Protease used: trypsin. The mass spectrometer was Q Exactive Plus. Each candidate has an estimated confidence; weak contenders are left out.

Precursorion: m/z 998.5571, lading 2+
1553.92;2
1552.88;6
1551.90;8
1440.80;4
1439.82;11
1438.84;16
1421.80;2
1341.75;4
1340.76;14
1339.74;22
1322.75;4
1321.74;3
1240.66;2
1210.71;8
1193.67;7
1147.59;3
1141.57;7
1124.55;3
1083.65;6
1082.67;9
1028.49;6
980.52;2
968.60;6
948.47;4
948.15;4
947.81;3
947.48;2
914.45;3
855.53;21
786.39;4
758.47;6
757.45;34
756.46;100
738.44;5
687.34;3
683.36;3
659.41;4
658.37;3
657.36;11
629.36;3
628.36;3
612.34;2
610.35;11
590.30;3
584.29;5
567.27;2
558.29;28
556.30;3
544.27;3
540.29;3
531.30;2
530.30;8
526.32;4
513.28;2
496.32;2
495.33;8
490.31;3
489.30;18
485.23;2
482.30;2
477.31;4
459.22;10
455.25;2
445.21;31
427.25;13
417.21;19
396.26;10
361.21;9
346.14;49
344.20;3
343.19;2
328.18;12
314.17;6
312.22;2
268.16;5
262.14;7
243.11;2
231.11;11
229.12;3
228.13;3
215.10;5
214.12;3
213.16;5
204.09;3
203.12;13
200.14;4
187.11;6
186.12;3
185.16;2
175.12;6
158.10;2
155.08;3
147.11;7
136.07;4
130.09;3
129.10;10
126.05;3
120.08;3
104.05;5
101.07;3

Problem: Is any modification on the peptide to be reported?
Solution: None.

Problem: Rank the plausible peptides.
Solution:
1) MVDVLVEQNIVPGIKVDK - 99%

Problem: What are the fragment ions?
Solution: y1 = 147.11, y2 = 262.14, y3 = 361.21, y4 = 489.30, y6 = 659.41, y7 = 756.46, y8 = 855.53, y9 = 968.60, y10 = 1082.67, y11 = 1210.71, y12 = 1339.74, y13 = 1438.84, y14 = 1551.90, b2 = 231.11, b3 = 346.14, b4 = 445.21, b5 = 558.29, b6 = 657.36, b7 = 786.39, b8 = 914.45, b9 = 1028.49, b10 = 1141.57, b11 = 1240.66, y1-H2O = 129.10, y1-NH3 = 130.09, y3-H2O = 343.19, y7-H2O = 738.44, y11-NH3 = 1193.67, y12-H2O = 1321.74, y12-NH3 = 1322.75, y13-NH3 = 1421.80, b5-H2O = 540.29, b10-NH3 = 1124.55, a2 = 203.12, a4 = 417.21, a6 = 629.36, int. PG = 155.08, int. VL-CO = 185.16, int. VD-CO = 187.11, int. NI-CO = 200.14, int. VL = 213.16, int. VD = 215.10, int. NI = 228.13, int. VE = 229.12, int. QN = 243.11, int. PGI = 268.16, int. VLV = 312.22, int. VDV = 314.17, int. DVL = 328.18, int. PGIK = 396.26, int. VDVL = 427.25, int. EQNI = 485.23, int. PGIKVD = 610.35, imm(Q) = 101.07, imm(M) = 104.05

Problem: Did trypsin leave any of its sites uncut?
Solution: 1 left uncut: after K15.

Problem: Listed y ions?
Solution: y1, y2, y3, y4, y6, y7, y8, y9, y10, y11, y12, y13 and y14.

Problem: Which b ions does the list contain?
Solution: b2, b3, b4, b5, b6, b7, b8, b9, b10 and b11.